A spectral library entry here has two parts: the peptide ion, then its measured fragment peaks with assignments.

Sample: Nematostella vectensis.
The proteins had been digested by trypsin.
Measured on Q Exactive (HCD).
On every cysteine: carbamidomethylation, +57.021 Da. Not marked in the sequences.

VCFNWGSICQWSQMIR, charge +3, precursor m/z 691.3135
<peaks>
159.09:0.57 <imm. W>
173.13:0.13
175.12:0.58 <y1+>
185.17:0.06
189.09:0.06
191.12:0.05
216.10:0.06 <int SQ>
226.12:0.05
243.08:0.05
252.79:0.06
260.11:0.24 <b2+>
288.20:0.17 <y2+>
289.10:0.21 <int CQ>
301.13:0.05 <int NW>
308.11:0.05 <int CF>
419.24:0.14 <y3+>
422.15:0.06 <int CFN>
465.74:0.07 <y7-H2O++>
475.18:0.11
521.22:0.07 <b4+>
546.24:0.05 <y8-NH3++>
547.31:0.26 <y4+>
630.37:0.05
634.33:1.00 <y5+>
650.88:0.08
674.37:0.05
707.29:0.08 <b5+>
747.30:0.06 <b6-NH3+>
760.73:0.06
816.30:0.12
820.41:0.83 <y6+>
833.34:0.14 <b7-H2O+>
931.44:0.16 <y7-NH3+>
947.41:0.06 <b8-NH3+>
948.47:0.51 <y7+>
1091.46:0.12
1092.48:0.07
1108.50:0.52 <y8+>
1109.49:0.24
1110.51:0.06
</peaks>
Confidence: near certain, 99%

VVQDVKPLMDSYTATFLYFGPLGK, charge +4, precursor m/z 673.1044
<peaks>
199.14:0.24 <b2+>
199.18:0.20
201.12:0.15
204.13:0.17 <y2+>
227.18:0.09
228.13:0.09 <int VQ>
256.13:0.20
283.14:0.09
292.13:0.18
327.20:0.15 <b3+>
390.02:0.40
391.20:0.28
392.01:0.29
414.27:0.27 <y4+>
442.23:0.17 <b4+>
454.34:0.14
471.29:0.74 <y5+>
509.78:0.09
541.30:0.24 <b5+>
618.36:0.79 <y6+>
624.30:0.31
680.88:0.17
683.38:0.34
729.87:0.09 <b13-H2O++>
737.38:0.35
738.39:0.09
739.39:0.17 <y13++>
758.41:0.19
765.38:0.16 <b14-H2O++>
781.42:1.00 <y7+>
815.91:0.17 <b15-H2O++>
835.44:0.17
852.97:0.17
894.51:0.38 <y8+>
905.49:0.21
907.49:0.48
908.48:0.18
1018.53:0.22
1035.55:0.17
1041.57:0.21 <y9+>
</peaks>
Confidence: near certain, 99%

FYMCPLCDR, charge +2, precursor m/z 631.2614
<peaks>
87.10:0.07
101.07:0.10
104.05:0.16 <imm. M>
110.07:0.10
120.08:1.00 <imm. F>
129.10:0.58
130.09:0.11
133.04:0.07 <imm. C(cam)>
136.08:0.61 <imm. Y>
147.11:0.20
149.07:0.11
155.08:0.10
157.13:0.08
171.11:0.08
172.07:0.07
175.12:0.29 <y1+>
185.16:0.11
197.13:0.08
213.16:0.07
233.16:0.31
261.16:0.09
283.14:0.63 <a2+>
292.08:0.09 <int MC>
311.14:0.40 <b2+>
318.18:0.07
343.23:0.07
355.20:0.10
410.68:0.07 <y6++>
499.33:0.11
529.30:0.13
617.36:0.08
621.84:0.14
660.31:0.61 <y5+>
731.45:0.08
820.34:0.30 <y6+>
859.49:0.12
860.50:0.13
951.38:0.39 <y7+>
959.56:0.08
1057.58:0.21
</peaks>
Confidence: near certain, 99%

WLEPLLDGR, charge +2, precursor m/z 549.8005
<peaks>
84.04:0.11 <imm. E-H2O>
84.08:0.12
86.10:1.00 <imm. L/I>
101.07:0.09
102.06:0.08 <imm. E>
110.07:0.09
120.08:0.33
129.10:0.20
130.07:0.07
130.09:0.06
132.08:0.07
136.08:0.17
143.12:0.05
145.10:0.05
147.11:0.09
157.13:0.08
159.09:0.30 <imm. W>
169.13:0.07
170.06:0.11
173.09:0.07
175.12:0.10 <y1+>
183.15:0.05
185.13:0.08
200.14:0.08
201.09:0.08
201.12:0.05
232.14:0.27 <y2+>
255.15:0.21
272.18:0.50 <a2+>
283.14:0.12
300.17:0.20 <b2+>
314.17:0.09
347.17:0.07 <y3+>
385.21:0.07
498.29:0.05
536.81:0.06
670.39:0.49 <y6+>
781.42:0.06 <y7-H2O+>
799.43:0.24 <y7+>
912.52:0.08 <y8+>
</peaks>
Confidence: near certain, 99%